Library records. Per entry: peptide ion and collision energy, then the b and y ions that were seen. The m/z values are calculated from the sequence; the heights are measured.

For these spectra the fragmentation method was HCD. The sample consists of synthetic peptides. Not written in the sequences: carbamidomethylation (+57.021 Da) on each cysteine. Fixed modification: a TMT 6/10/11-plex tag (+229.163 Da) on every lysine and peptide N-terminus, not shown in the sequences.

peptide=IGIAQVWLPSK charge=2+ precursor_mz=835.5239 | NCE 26
343.254 (220) b1
376.276 (110) y1
400.276 (70) b2
463.308 (20) y2
513.360 (220) b3
560.361 (999) y3
584.397 (180) b4
673.445 (250) y4
712.456 (220) b5
811.524 (440) b6
859.524 (410) y5
958.592 (140) y6
997.603 (260) b7
1086.651 (120) y7
1110.687 (529) b8
1157.688 (150) y8
1270.772 (10) y9
1294.772 (10) b10
1327.794 (130) y10

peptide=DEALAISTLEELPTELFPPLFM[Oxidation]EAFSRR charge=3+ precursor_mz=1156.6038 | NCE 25
474.240 (500) b2
658.361 (500) b4
683.850 (999) y11^2
729.398 (500) b5
813.927 (500) y13^2
842.482 (999) b6
977.498 (500) y16^2
1034.040 (999) y17^2
1098.562 (500) y18^2
1401.731 (500) b11
1514.815 (500) b12

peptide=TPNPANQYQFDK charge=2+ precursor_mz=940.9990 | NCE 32
331.218 (999) b1
376.276 (943) y1
491.303 (222) y2
542.314 (472) b3
638.371 (305) y3
639.366 (83) b4
670.346 (333) y9^2
710.403 (139) b5
766.430 (278) y4
775.894 (278) y11^2
824.446 (139) b6
929.493 (333) y5
952.505 (139) b7
1057.552 (166) y6
1115.568 (83) b8
1171.594 (222) y7
1242.632 (83) y8
1243.627 (111) b9
1339.684 (416) y9
1390.695 (28) b10
1453.727 (55) y10
1505.722 (222) b11
1550.780 (527) y11

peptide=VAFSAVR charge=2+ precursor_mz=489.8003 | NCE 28
175.119 (999) y1
329.239 (370) b1
400.276 (150) b2
432.257 (30) y4
547.344 (100) b3
579.325 (110) y5
634.376 (220) b4
650.362 (470) y6
705.413 (839) b5
804.482 (529) b6

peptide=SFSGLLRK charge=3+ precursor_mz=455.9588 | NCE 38
317.202 (130) b1
323.234 (40) y3^2
376.276 (949) y1
408.287 (30) y5^2
451.803 (100) y6^2
464.271 (130) b2
495.800 (180) b7^2
525.337 (180) y7^2
551.303 (170) b3
608.324 (999) b4
721.408 (519) b5
834.492 (90) b6

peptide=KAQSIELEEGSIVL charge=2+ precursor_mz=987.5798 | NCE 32
231.170 (83) y2
587.428 (52) b1
614.887 (343) b7^2
658.465 (31) b2
679.408 (603) b8^2
743.930 (510) b9^2
772.440 (614) b10^2
786.524 (42) b3
815.956 (999) b11^2
872.498 (166) b12^2
873.556 (31) b4
922.032 (104) b13^2
986.640 (42) b5
1115.682 (73) b6
1228.767 (42) b7
1357.809 (42) b8
1486.852 (21) b9

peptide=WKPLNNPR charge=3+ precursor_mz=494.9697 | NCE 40
175.119 (719) y1
272.172 (430) y2
355.701 (20) y6^2
386.215 (70) y3
387.257 (639) b2^2
416.250 (350) b1
435.784 (50) b3^2
492.326 (290) b4^2
500.258 (130) y4
534.330 (350) y7^2
549.347 (589) b5^2
606.369 (310) b6^2
613.342 (110) y5
710.394 (999) y6
773.507 (70) b2
1067.652 (50) y7

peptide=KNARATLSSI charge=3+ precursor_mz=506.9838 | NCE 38
132.102 (845) y1
219.134 (845) y2
294.218 (154) b1^2
464.808 (154) b4^2
550.851 (384) b6^2
607.393 (461) b7^2
650.909 (999) b8^2
694.425 (538) b9^2
932.516 (77) y9

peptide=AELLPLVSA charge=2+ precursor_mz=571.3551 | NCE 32
177.087 (260) y2
276.155 (40) y3
430.250 (40) b2
486.292 (40) y5
543.334 (200) b3
656.418 (999) b4
753.471 (50) b5
866.555 (529) b6
965.623 (80) b7

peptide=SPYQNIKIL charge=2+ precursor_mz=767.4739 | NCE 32
317.202 (999) b1
414.255 (20) b2
577.318 (80) b3
602.444 (320) y3
609.376 (170) y8^2
645.385 (979) b7^2
701.927 (789) b8^2
705.377 (110) b4
715.528 (110) y4
819.420 (140) b5
829.571 (160) y5
932.504 (120) b6
957.629 (90) y6
1120.693 (40) y7
1217.745 (509) y8

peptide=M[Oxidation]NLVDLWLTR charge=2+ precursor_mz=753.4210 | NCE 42
175.119 (739) y1
276.167 (160) y2
377.206 (40) b1
389.251 (100) y3
491.249 (60) b2
575.330 (110) y4
604.333 (40) b3
688.414 (999) y5
703.401 (20) b4
803.441 (90) y6
818.428 (110) b5
902.509 (60) y7
931.512 (60) b6
1015.594 (40) y8
1129.636 (100) y9

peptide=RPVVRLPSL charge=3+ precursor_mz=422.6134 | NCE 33
132.102 (714) y1
193.639 (999) b1^2
219.134 (95) y2
291.700 (95) b3^2
316.187 (428) y3
341.234 (143) b4^2
386.271 (238) b1
419.285 (571) b5^2
429.271 (95) y4
440.784 (143) y8^2
475.827 (48) b6^2
567.869 (95) b8^2
585.372 (285) y5
684.440 (238) y6
783.509 (95) y7
880.561 (380) y8

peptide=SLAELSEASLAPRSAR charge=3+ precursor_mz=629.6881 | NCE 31
175.119 (30) y1
317.202 (10) b1
464.770 (60) y9^2
586.342 (10) y5
630.366 (999) b4
729.389 (20) y14^2
743.450 (20) b5
785.931 (20) y15^2
830.482 (20) b6
856.973 (40) b15^2
959.525 (30) b7
1117.594 (10) b9

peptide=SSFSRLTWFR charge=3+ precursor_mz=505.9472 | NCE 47
175.119 (999) y1
305.161 (330) y4^2
317.202 (290) b1
322.187 (250) y2
397.722 (250) b5^2
404.234 (709) b2
454.264 (40) b6^2
483.269 (70) y7^2
504.787 (90) b7^2
508.267 (280) y3
551.303 (360) b3
597.827 (40) b8^2
600.320 (30) y9^2
609.314 (390) y4
638.335 (170) b4
722.398 (240) y5